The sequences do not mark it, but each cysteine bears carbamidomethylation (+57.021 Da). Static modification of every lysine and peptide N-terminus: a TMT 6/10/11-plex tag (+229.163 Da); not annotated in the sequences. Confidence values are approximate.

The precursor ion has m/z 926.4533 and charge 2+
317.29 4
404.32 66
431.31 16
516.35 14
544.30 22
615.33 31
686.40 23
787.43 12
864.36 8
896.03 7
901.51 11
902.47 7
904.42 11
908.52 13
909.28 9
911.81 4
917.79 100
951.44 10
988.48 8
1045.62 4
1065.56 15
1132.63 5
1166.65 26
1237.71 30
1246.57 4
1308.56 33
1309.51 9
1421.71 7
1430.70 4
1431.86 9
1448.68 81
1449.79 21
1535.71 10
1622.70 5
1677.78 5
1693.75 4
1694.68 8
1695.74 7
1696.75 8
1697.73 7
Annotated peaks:
y9: 864.36
y10: 951.44
y11: 1065.56
y12: 1166.65
y13: 1237.71
y14: 1308.56
y15: 1421.71
y16: 1535.71
b1: 317.29
b2: 431.31
b3: 544.30
b4: 615.33
b5: 686.40
b6: 787.43
b7: 901.51
b8: 988.48
b9: 1045.62
b10: 1132.63
b11: 1246.57
b13: 1448.68
b16: 1677.78
b13-H2O: 1430.70
a3: 516.35
y4 or y8++: 404.32
precursor-H2O++: 917.79
b7 iso1: 902.47
y14 iso1: 1309.51
b13 iso1: 1449.79
Interpretation: SNIAATNSGSNSN[Deamidated]GATR
Match probability: 0.99
Molecular formula: C69[13C]4H123N24[15N]O31; Mass error: -0.0 ppm; Bond coverage: 13 of 16; From protein: XK-related protein 4 (Xkr4, Q5GH67); Position in protein: 219-235; Residues whose order the peaks leave open: S12-N13, G14-T16

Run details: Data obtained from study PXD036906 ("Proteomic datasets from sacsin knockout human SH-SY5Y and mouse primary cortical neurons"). The biological material was derived from Mus musculus. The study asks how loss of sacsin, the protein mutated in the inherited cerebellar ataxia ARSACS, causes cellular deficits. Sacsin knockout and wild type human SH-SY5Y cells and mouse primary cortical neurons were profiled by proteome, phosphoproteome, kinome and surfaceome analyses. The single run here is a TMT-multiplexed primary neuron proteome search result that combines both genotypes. Proteins were subjected to digestion with trypsin. Frag. method: CID. MS2 resolution: low (0.5 m/z tolerance).